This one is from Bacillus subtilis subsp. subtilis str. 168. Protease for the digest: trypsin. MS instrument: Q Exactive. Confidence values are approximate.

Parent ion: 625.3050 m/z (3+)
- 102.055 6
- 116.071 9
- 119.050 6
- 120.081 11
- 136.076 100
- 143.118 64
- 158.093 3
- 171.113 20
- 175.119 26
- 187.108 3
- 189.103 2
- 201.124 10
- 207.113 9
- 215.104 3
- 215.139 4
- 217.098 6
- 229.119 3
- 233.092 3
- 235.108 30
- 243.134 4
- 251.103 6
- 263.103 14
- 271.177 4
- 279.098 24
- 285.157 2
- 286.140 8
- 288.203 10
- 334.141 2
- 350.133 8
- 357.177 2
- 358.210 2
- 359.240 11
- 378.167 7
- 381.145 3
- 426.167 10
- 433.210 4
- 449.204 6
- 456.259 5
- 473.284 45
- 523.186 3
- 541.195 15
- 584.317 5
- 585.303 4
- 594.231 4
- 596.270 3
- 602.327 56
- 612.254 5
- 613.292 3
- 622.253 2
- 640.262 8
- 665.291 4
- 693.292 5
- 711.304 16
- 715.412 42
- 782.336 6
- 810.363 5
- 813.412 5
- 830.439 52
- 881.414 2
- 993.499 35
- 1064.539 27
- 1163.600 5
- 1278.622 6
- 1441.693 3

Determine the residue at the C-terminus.
Residue: arginine (R).

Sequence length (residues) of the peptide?
A total of 16 residues.

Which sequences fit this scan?
AVN[+0.9840]FYDVAYDLENALR (high, 98%)

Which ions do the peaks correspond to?
175.119 y1; 288.203 y2; 359.240 y3; 473.284 y4; 602.327 y5; 715.412 y6; 358.210 y6++; 830.439 y7; 993.499 y8; 1064.539 y9; 1163.600 y10; 1278.622 y11; 1441.693 y12; 171.113 b2; 286.140 b3; 433.210 b4; 596.270 b5; 711.304 b6; 810.363 b7; 881.414 b8; 158.093 y1-NH3; 271.177 y2-NH3; 456.259 y4-NH3; 584.317 y5-H2O; 585.303 y5-NH3; 813.412 y7-NH3; 693.292 b6-H2O; 143.118 a2; 187.108 internal-VN[+0.9840]-CO; 201.124 internal-DL-CO; 207.113 internal-AY-CO; 215.104 internal-VN[+0.9840]; 215.139 internal-LE-CO; 229.119 internal-DL; 235.108 internal-AY; 243.134 internal-LE; 251.103 internal-YD-CO; 263.103 internal-N[+0.9840]F; 279.098 internal-YD; 350.133 internal-AYD; 357.177 internal-LEN; 378.167 internal-YDV; 426.167 internal-N[+0.9840]FY; 449.204 internal-YDVA; 541.195 internal-N[+0.9840]FYD; 102.055 imm E; 120.081 imm F; 136.076 imm Y